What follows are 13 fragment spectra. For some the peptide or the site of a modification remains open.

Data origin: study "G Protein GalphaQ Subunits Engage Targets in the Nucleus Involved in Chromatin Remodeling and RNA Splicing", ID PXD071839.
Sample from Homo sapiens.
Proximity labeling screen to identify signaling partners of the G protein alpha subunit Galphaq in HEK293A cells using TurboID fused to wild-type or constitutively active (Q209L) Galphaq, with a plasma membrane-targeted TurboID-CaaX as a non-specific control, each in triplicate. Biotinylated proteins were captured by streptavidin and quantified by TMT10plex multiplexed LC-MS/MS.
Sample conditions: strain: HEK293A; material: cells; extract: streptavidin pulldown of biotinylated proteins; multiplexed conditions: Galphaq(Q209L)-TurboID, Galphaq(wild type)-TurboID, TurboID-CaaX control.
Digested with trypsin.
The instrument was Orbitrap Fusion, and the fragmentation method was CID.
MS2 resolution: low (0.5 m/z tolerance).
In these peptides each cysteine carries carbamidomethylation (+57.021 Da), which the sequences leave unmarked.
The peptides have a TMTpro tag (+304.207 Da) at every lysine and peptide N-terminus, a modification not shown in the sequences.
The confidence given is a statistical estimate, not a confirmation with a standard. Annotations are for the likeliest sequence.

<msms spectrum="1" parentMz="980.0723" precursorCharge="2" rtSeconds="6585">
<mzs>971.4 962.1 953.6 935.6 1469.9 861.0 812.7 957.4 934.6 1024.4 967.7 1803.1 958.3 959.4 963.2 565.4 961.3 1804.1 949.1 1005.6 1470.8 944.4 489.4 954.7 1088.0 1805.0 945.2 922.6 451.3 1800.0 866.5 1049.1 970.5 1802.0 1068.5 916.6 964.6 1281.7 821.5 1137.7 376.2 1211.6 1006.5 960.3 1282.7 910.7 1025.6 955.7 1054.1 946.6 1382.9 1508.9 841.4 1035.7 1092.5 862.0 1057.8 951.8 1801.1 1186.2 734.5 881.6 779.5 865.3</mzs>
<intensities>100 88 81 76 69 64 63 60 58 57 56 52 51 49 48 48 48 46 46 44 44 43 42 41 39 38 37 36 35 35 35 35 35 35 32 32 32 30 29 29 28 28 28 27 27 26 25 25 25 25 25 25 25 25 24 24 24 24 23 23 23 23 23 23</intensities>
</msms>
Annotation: 376.2 b(1) | 451.3 y(1) | 489.4 b(2) | 565.4 y(2) | 734.5 b(5) | 779.5 y(4) | 821.5 b(6) | 866.5 y(5) | 916.6 b(7)-H2O | 934.6 b(7) | 953.6 y(6) | 954.7 y(6) iso1 | 970.5 parent-H2O(2+) | 1005.6 b(8) | 1006.5 b(8) iso1 | 1024.4 y(7) | 1025.6 y(7) iso1 | 1092.5 b(9) | 1137.7 y(8) | 1281.7 y(10) | 1282.7 y(10) iso1 | 1382.9 y(11) | 1469.9 y(12) | 1470.8 y(12) iso1
Candidate: AISTGSLASSTLNK as its M+1 isotope
Assignment confidence: secure, 99%

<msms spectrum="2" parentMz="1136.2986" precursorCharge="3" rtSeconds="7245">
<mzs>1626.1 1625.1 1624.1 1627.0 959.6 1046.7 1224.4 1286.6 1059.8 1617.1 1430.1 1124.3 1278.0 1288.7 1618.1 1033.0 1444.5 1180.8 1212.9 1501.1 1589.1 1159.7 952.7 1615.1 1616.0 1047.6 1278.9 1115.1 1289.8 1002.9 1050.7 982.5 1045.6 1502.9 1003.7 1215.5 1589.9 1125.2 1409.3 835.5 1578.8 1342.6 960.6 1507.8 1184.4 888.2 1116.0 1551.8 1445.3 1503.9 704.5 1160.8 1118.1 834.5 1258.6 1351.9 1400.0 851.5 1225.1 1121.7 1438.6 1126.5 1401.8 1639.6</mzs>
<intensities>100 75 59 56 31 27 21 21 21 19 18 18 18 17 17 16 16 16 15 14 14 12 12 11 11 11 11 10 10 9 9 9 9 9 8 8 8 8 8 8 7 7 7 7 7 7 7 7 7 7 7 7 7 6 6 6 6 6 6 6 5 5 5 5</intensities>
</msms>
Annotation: 835.5 b(5) | 888.2 b(11)(2+) | 952.7 b(12)(2+) | 959.6 y(6) | 960.6 y(6) iso1 | 982.5 b(6) | 1002.9 b(13)(2+) | 1033.0 y(13)(2+) | 1046.7 y(7) | 1047.6 y(7) iso1 | 1050.7 b(14)-H2O(2+) | 1059.8 b(14)(2+) | 1115.1 b(15)-H2O(2+) | 1124.3 b(15)(2+) | 1126.5 b(8) | 1159.7 y(8) | 1160.8 y(8) iso1 | 1180.8 b(16)(2+) | 1184.4 y(16)(2+) | 1212.9 y(17)(2+) | 1224.4 b(17)(2+) | 1286.6 y(18)(2+) | 1288.7 y(9) | 1289.8 y(9) iso1 | 1401.8 y(10) | 1430.1 b(21)(2+) | 1444.5 y(21)(2+) | 1501.1 y(22)(2+) | 1502.9 y(11) | 1503.9 y(11) iso1
Candidate: TIANMFGSSEKETIELSPTGRPK as its M+1 isotope
Assignment confidence: secure, 99%

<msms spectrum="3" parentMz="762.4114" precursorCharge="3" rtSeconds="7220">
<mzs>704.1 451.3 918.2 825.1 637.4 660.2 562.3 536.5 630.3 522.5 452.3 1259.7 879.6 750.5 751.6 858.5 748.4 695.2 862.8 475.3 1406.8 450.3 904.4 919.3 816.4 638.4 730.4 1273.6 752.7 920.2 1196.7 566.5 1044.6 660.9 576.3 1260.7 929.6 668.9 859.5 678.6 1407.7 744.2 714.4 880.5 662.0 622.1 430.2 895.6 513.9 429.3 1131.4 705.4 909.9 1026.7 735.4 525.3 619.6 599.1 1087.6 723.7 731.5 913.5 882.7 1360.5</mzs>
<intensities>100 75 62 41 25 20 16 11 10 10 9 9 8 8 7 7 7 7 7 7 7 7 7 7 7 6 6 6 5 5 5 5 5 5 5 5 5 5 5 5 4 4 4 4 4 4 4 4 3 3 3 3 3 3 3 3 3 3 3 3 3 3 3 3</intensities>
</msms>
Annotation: 451.3 y(1) | 452.3 y(1) iso1 | 475.3 b(2) | 522.5 y(2) | 562.3 b(3) | 566.5 b(9)(2+) | 630.3 b(10)(2+) | 637.4 y(3) | 638.4 y(3) iso1 | 704.1 b(11)(2+) | 714.4 y(10)(2+) | 730.4 b(5) | 731.5 b(5) iso1 | 748.4 y(4)-H2O | 825.1 b(13)(2+) | 858.5 b(6) | 859.5 b(6) iso1 | 879.6 y(5) | 880.5 y(5) iso1 | 918.2 b(15)(2+) | 929.6 b(7) | 1026.7 y(6) | 1044.6 b(8) | 1259.7 b(10) | 1260.7 b(10) iso1 | 1406.8 b(11) | 1407.7 b(11) iso1
Candidate: GLSPAQADSQFLEN[Deamidated]AK
Assignment confidence: secure, 99%
Precursor mass error: -3.2 ppm

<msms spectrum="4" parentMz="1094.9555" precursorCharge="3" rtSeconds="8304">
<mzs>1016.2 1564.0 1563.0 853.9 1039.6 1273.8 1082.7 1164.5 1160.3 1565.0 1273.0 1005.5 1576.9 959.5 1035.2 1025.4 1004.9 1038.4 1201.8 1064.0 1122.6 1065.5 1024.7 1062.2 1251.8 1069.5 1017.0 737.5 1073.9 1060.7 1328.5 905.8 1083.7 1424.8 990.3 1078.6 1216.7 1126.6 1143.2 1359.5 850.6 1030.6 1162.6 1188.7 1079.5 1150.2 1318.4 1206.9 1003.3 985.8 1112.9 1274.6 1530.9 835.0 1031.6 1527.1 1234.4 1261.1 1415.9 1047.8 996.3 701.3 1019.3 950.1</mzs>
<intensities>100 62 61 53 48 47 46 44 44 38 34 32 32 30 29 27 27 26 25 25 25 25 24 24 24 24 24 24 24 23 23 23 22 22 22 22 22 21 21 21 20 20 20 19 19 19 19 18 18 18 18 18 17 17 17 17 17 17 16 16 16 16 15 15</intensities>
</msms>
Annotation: 737.5 y(4) | 850.6 y(5) | 853.9 b(9)(2+) | 1005.5 y(12)(2+) | 1016.2 b(12)(2+) | 1126.6 y(14)(2+) | 1160.3 b(14)(2+) | 1216.7 b(15)(2+) | 1251.8 y(8) | 1273.0 b(16)(2+) | 1273.8 b(8) | 1274.6 b(8) iso1 | 1424.8 y(19)(2+) | 1576.9 y(11)
Candidate: ELENLQELKPLDQCLIGQTK as its M+1 isotope
Assignment confidence: uncertain, 45%
Next best: ELEN[Deamidated]LQELKPLDQCLIGQTK - outside chance, 5%

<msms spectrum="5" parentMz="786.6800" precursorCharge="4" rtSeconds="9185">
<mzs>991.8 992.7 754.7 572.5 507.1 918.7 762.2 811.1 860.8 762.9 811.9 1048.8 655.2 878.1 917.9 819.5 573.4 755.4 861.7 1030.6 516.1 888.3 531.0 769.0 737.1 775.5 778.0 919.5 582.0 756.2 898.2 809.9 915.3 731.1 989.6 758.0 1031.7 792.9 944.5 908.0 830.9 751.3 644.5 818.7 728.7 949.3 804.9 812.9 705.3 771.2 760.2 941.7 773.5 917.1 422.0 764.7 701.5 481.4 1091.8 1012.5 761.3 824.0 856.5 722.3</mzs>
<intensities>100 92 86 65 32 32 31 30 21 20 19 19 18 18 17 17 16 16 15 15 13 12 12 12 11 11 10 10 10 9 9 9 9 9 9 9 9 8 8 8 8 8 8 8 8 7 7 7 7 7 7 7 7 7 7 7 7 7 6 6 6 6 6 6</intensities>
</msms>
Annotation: 644.5 b(3) | 754.7 y(12)(2+) | 762.2 y(19)(3+) or b(11)(2+) | 811.1 y(13)(2+) | 818.7 b(12)(2+) | 860.8 y(14)(2+) or b(5) | 915.3 b(14)-H2O(2+) | 991.8 y(16)(2+) | 1048.8 b(7) | 1091.8 y(18)(2+)
Candidate: LILSETSIFDVLPNFFYHSNQVVR as its M+1 isotope
Assignment confidence: uncertain, 55%

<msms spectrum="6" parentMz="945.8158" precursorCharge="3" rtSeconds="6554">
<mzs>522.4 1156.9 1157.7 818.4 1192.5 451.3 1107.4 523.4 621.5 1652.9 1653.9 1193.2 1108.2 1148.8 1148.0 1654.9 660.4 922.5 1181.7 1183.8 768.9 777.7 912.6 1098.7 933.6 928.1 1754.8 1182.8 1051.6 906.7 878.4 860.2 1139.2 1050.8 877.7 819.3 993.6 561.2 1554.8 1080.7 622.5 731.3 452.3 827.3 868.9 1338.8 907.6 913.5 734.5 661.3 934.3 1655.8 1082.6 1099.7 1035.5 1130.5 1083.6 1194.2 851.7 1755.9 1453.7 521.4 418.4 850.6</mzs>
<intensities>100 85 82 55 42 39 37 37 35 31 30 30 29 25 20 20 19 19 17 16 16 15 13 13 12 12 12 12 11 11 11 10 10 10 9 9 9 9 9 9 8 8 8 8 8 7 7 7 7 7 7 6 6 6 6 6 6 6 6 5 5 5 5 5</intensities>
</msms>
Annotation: 418.4 b(1) | 451.3 y(1) | 452.3 y(1) iso1 | 522.4 y(2) | 523.4 y(2) iso1 | 621.5 y(3) | 622.5 y(3) iso1 | 734.5 y(4) | 768.9 b(11)-H2O(2+) | 777.7 b(11)(2+) | 818.4 b(12)-H2O(2+) | 827.3 b(12)(2+) | 906.7 y(6) | 907.6 y(6) iso1 | 912.6 b(14)-H2O(2+) | 922.5 b(6) | 993.6 y(7) | 1080.7 y(8) | 1082.6 b(7) | 1098.7 b(18)-H2O(2+) | 1107.4 b(18)(2+) | 1156.9 b(19)(2+) | 1181.7 y(9) | 1182.8 y(9) iso1 | 1183.8 b(20)-H2O(2+) | 1192.5 b(20)(2+) or b(8)-H2O | 1338.8 b(9) | 1453.7 b(10) | 1554.8 b(11) | 1754.8 b(13) | 1755.9 b(13) iso1
Candidate: LCADSACQQN[Deamidated]TVTSSGDLVAK as its M+1 isotope
Assignment confidence: favoured, 75%
Next best: LCADSACQQ[Deamidated]NTVTSSGDLVAK as its M+1 isotope - outside chance, 10%; LCADSACQ[Deamidated]QNTVTSSGDLVAK as its M+1 isotope - outside chance, 5%

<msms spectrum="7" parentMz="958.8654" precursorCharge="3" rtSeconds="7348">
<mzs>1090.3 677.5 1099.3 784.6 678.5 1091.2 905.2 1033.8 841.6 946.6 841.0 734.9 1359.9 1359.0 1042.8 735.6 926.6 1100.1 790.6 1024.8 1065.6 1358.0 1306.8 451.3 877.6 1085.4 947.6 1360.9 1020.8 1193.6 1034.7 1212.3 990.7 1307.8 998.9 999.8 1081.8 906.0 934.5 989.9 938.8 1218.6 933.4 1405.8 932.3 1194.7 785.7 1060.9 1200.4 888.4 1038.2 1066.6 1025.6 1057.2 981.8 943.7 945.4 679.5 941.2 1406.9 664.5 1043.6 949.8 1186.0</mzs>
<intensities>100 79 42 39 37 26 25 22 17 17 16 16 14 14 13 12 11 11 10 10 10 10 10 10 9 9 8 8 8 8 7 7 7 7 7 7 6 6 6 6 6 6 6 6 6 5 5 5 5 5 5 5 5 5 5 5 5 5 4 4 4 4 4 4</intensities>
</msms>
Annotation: 451.3 y(1) | 677.5 y(3) | 734.9 b(11)(2+) | 784.6 b(12)(2+) | 790.6 y(4) | 841.0 b(13)(2+) | 877.6 y(5) | 888.4 b(6) | 905.2 b(14)(2+) | 946.6 b(15)-H2O(2+) or y(6)-H2O | 1033.8 b(17)-H2O(2+) | 1042.8 b(17)(2+) | 1065.6 y(7) | 1066.6 y(7) iso1 | 1090.3 b(18)-H2O(2+) | 1099.3 b(18)(2+) | 1193.6 y(8) | 1194.7 y(8) iso1 | 1212.3 b(20)(2+) | 1218.6 b(9) | 1306.8 y(9) | 1307.8 y(9) iso1 | 1405.8 y(10) | 1406.9 y(10) iso1
Candidate: AANNVNCGLHLVIQTSSLPEK as its M+1 isotope
Assignment confidence: secure, 98%

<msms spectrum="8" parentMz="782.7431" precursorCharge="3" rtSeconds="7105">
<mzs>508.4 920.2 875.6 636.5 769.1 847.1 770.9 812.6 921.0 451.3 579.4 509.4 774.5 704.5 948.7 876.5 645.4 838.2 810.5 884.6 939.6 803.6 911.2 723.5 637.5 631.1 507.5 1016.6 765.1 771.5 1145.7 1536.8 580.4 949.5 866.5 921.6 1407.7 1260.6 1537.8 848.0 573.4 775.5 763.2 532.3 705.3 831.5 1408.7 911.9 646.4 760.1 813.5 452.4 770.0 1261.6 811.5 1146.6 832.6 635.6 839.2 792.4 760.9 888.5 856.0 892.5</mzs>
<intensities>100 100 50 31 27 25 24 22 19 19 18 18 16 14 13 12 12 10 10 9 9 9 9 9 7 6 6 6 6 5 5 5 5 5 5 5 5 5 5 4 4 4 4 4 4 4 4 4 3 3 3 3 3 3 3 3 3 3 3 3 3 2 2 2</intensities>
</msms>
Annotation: 451.3 y(1) | 452.4 y(1) iso1 | 508.4 y(2) | 509.4 y(2) iso1 | 532.3 b(2) | 573.4 b(8)(2+) | 579.4 y(3) | 580.4 y(3) iso1 | 631.1 b(9)(2+) | 636.5 y(4) | 637.5 y(4) iso1 | 645.4 b(3) | 646.4 b(3) iso1 | 704.5 b(10)(2+) | 723.5 y(5) | 769.1 b(11)(2+) | 774.5 b(4) | 775.5 b(4) iso1 | 792.4 y(6)-H2O | 803.6 b(12)-H2O(2+) or a(5) | 810.5 y(6) | 811.5 y(6) iso1 | 812.6 b(12)(2+) | 831.5 b(5) | 847.1 b(13)-H2O(2+) | 856.0 b(13)(2+) | 875.6 b(14)-H2O(2+) | 884.6 b(14)(2+) | 888.5 b(6) | 911.2 b(15)-H2O(2+) | 920.2 b(15)(2+) | 921.6 y(7)-H2O | 939.6 y(7) | 948.7 b(16)(2+) | 1016.6 b(7) | 1145.7 b(8) | 1146.6 b(8) iso1 | 1260.6 b(9) | 1261.6 b(9) iso1 | 1407.7 b(10) | 1408.7 b(10) iso1 | 1536.8 b(11) | 1537.8 b(11) iso1
Candidate: NLLEGGQEDFESSGAGK
Assignment confidence: secure, 99%
Precursor mass error: +3.3 ppm

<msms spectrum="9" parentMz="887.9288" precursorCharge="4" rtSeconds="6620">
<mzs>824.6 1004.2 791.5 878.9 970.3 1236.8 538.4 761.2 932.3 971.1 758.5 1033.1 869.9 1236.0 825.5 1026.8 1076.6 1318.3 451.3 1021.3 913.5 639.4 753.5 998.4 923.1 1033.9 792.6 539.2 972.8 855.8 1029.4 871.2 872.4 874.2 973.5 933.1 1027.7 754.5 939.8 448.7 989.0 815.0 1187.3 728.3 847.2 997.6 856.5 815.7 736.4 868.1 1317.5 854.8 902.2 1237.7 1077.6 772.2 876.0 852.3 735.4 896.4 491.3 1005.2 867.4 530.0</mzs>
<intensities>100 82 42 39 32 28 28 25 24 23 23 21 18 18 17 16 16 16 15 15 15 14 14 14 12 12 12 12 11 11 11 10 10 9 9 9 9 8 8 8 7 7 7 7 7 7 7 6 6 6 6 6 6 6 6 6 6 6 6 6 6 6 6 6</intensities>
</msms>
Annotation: 451.3 y(1) | 538.4 y(2) | 539.2 y(2) iso1 | 639.4 y(3) | 735.4 y(4)-H2O | 736.4 y(4)-NH3 | 753.5 y(4) | 754.5 y(4) iso1 | 791.5 b(18)(3+) | 896.4 y(5)-NH3 | 913.5 y(5) | 972.8 b(14)(2+) or y(22)(3+) | 1021.3 b(15)(2+) | 1076.6 y(6) | 1077.6 y(6) iso1 | 1236.0 b(19)(2+)
Candidate: DLPIHACSYCGIHDPACVVYCNTSK as its M+3 isotope
Assignment confidence: secure, 98%

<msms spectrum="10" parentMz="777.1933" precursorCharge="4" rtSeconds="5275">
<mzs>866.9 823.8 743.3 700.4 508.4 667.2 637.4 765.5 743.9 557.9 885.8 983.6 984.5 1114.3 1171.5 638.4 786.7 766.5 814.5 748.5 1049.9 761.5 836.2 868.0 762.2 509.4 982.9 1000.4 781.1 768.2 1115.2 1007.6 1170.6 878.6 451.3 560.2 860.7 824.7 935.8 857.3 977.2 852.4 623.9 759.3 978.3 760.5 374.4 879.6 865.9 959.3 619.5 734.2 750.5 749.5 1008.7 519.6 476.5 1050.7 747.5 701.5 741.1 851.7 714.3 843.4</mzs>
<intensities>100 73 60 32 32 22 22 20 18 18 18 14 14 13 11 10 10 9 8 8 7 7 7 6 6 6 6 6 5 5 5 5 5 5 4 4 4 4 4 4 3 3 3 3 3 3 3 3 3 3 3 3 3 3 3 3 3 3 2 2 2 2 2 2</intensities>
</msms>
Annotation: 451.3 y(1) | 508.4 y(2) | 509.4 y(2) iso1 | 619.5 y(3)-H2O | 637.4 y(3) | 638.4 y(3) iso1 | 667.2 b(9)(3+) | 700.4 b(10)(3+) | 743.3 b(11)(3+) | 748.5 y(4)-NH3 | 749.5 y(4)-NH3 iso1 | 765.5 y(4) | 766.5 y(4) iso1 | 823.8 b(13)(3+) | 866.9 b(14)(3+) | 878.6 y(5) | 879.6 y(5) iso1 | 885.8 b(15)(3+) or y(15)-H2O(3+) | 935.8 b(8)(2+) | 1007.6 y(6) | 1008.7 y(6) iso1 | 1049.9 b(10)(2+) | 1114.3 b(11)(2+)
Candidate: QKEKEDAQEVELQEGK as its M+1 isotope
Assignment confidence: favoured, 80%
Next best: Q[Deamidated]KEKEDAQEVELQEGK - outside chance, 10%

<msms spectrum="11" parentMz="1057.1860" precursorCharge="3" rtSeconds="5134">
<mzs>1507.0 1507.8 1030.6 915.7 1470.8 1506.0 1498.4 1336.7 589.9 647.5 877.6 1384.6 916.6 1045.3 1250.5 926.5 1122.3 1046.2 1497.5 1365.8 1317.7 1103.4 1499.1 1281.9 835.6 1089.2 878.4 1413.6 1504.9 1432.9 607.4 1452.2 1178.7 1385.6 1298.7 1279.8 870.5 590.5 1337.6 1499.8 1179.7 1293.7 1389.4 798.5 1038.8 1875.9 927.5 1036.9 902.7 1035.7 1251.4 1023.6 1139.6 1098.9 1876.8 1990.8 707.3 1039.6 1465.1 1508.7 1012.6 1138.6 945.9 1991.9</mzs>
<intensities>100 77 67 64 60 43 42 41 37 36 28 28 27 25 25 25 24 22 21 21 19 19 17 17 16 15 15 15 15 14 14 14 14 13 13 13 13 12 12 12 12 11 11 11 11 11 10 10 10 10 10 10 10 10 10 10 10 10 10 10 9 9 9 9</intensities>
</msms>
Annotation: 589.9 y(7)(2+) | 607.4 y(2) | 647.5 y(8)(2+) | 798.5 b(11)-H2O(2+) | 902.7 y(12)(2+) | 926.5 b(5) | 927.5 b(5) iso1 | 945.9 y(13)(2+) | 1122.3 y(16)(2+) | 1178.7 y(7) | 1179.7 y(7) iso1 | 1250.5 y(18)(2+) or a(8) | 1281.9 b(19)(2+) | 1293.7 y(8) | 1298.7 y(19)-H2O(2+) | 1365.8 b(9) | 1389.4 y(20)(2+) | 1875.9 b(13) | 1876.8 b(13) iso1 | 1990.8 b(14) | 1991.9 b(14) iso1
Candidate: SYNQEHSQSFTFDDAQQEDRK as its M+1 isotope
Assignment confidence: uncertain, 50%
Next best: SYN[Deamidated]QEHSQSFTFDDAQQEDRK - outside chance, 20%

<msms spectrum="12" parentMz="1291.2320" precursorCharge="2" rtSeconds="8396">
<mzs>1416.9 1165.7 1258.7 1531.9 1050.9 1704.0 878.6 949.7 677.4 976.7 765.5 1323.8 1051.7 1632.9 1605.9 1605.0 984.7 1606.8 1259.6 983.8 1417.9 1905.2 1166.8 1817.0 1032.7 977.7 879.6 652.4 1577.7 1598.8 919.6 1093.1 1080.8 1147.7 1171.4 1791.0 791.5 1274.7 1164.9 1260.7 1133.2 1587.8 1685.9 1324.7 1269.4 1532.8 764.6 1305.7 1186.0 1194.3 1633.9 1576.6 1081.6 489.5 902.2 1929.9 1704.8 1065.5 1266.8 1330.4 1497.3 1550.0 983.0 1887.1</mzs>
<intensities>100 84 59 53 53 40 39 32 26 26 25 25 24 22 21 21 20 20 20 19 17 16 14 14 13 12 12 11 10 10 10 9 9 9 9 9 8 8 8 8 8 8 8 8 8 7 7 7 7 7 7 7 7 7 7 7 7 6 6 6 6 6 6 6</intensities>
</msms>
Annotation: 489.5 b(2) | 652.4 b(3) | 677.4 y(3) | 765.5 b(4) | 791.5 y(4) | 878.6 b(5) | 879.6 b(5) iso1 | 919.6 y(5) | 949.7 b(6) | 1032.7 y(6) or b(7)-H2O | 1050.9 b(7) | 1051.7 b(7) iso1 | 1147.7 b(8)-H2O | 1165.7 b(8) | 1166.8 b(8) iso1 | 1258.7 y(8) | 1259.6 y(8) iso1 | 1305.7 b(10)-H2O | 1323.8 b(10) | 1324.7 b(10) iso1 | 1416.9 y(10) | 1417.9 y(10) iso1 | 1531.9 y(11) | 1550.0 b(12) | 1632.9 y(12) | 1633.9 y(12) iso1 | 1685.9 y(13)-H2O | 1704.0 y(13) | 1704.8 y(13) iso1 | 1791.0 b(14) | 1817.0 y(14) | 1887.1 b(15)-H2O | 1905.2 b(15)
Candidate: ALYLIATN[Deamidated]GTPELQNPEK
Assignment confidence: secure, 98%
Precursor mass error: +7.7 ppm

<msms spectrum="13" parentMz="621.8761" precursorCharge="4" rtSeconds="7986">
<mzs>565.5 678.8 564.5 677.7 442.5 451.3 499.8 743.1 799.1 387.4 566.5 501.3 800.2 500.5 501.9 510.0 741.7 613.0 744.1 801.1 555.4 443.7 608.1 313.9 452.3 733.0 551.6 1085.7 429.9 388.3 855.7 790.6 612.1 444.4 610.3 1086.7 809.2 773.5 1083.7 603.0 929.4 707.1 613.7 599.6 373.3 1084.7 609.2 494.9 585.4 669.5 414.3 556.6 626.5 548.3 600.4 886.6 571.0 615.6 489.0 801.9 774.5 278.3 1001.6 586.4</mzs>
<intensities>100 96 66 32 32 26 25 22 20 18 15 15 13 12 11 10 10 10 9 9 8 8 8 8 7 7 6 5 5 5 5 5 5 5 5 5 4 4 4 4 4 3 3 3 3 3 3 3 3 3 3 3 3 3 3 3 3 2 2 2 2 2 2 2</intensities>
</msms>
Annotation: 387.4 b(4)(2+) | 414.3 a(1) | 442.5 b(1) or y(2)(2+) | 451.3 y(1) | 452.3 y(1) iso1 | 499.8 y(3)(2+) | 501.3 b(6)(2+) | 555.4 b(2) | 556.6 b(2) iso1 | 564.5 y(4)(2+) | 565.5 b(7)(2+) | 613.0 b(8)-H2O(2+) | 626.5 b(3) | 677.7 y(6)(2+) | 678.8 b(9)(2+) | 741.7 y(7)(2+) | 743.1 b(10)(2+) | 773.5 b(4) | 774.5 b(4) iso1 | 799.1 y(8)(2+) | 855.7 y(9)(2+) | 886.6 b(5) | 1001.6 b(6)
Candidate: HLAFIDQLIEDKK as its M+2 isotope
Assignment confidence: probable, 95%
Next best: HLAFIDQ[Deamidated]LIEDKK as its M+1 isotope - outside chance, 5%